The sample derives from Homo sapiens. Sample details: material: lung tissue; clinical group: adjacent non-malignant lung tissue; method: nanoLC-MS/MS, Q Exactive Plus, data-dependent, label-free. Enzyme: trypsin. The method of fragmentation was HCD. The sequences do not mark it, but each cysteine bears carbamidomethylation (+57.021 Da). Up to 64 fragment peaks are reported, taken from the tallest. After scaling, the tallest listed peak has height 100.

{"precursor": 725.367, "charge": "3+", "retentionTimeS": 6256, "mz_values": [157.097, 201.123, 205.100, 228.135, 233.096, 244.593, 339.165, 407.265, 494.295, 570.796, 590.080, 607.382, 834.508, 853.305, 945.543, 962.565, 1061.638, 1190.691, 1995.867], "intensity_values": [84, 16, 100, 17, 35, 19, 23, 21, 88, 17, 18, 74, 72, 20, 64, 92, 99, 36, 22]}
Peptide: TMADSSYNLEVQNILSFLK with an M+1 precursor
Estimated confidence: fairly confident, 90%
Modifications: none; Chemical formula: C96H153N23O32S; Bonds covered: 7 of 18; Protein's organism: Homo sapiens; Precursor neutral mass: 2173.079 Da (M+1 peak)
Labelled peaks:
ion	m/z
internal-LS	201.123
a2	205.100
internal-NL	228.135
b2	233.096
y3	407.265
y4	494.295
y5	607.382
y7	834.508
b8-NH3	853.305
y8-NH3	945.543
y8	962.565
y9	1061.638